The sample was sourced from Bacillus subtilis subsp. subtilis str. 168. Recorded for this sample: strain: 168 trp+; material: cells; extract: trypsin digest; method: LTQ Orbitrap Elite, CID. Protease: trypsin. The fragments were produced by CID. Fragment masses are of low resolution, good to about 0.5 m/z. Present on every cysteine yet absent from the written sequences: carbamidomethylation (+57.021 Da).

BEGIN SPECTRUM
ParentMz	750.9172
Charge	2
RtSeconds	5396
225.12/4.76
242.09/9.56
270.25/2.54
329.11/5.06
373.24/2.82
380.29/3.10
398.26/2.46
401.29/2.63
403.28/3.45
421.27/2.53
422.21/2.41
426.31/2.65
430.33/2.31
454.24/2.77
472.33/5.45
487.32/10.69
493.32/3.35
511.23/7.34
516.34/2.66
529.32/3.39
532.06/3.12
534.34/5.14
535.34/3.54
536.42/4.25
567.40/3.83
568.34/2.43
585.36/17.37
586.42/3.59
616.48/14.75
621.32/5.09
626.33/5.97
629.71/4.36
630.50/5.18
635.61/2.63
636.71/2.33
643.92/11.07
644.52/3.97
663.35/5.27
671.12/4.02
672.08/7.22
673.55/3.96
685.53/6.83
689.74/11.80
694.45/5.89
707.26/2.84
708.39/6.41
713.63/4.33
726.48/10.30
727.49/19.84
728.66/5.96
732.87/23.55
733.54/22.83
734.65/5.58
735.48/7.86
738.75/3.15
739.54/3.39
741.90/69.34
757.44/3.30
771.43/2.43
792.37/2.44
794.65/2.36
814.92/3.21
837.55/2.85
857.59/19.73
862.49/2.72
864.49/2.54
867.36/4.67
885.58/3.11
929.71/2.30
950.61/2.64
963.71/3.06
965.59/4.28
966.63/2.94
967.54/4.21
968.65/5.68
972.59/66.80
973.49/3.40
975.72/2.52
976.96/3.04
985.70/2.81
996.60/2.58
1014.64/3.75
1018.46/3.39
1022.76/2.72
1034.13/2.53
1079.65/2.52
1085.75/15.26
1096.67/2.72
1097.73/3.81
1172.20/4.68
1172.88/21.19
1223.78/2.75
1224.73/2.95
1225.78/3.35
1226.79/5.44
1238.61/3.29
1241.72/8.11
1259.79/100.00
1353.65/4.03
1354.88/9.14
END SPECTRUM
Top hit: LQSSIDLQEGGLLK 0.99
Mods: none
Precursor mass error: +0.2 ppm
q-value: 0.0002
Neutral mass: 1499.820 Da
Order not shown by the fragments: L1-Q2, G11-L12
Matched peaks: 225.12 b_2-17; 242.09 b_2; 398.26 b_4-18; 430.33 y_4; 487.32 y_5; 529.32 b_5; 616.48 y_6; 626.33 b_6-18; 644.52 b_6; 726.48 y_7-18; 727.49 y_7-17; 728.66 y_7-17 isotope; 739.54 b_7-18; 741.90 prec-18^2+; 757.44 b_7; 857.59 y_8; 885.58 b_8; 972.59 y_9; 973.49 y_9 isotope; 996.60 b_9-18; 1014.64 b_9; 1085.75 y_10; 1172.88 y_11; 1223.78 b_12-18; 1224.73 b_12-17; 1241.72 b_12; 1259.79 y_12; 1354.88 b_13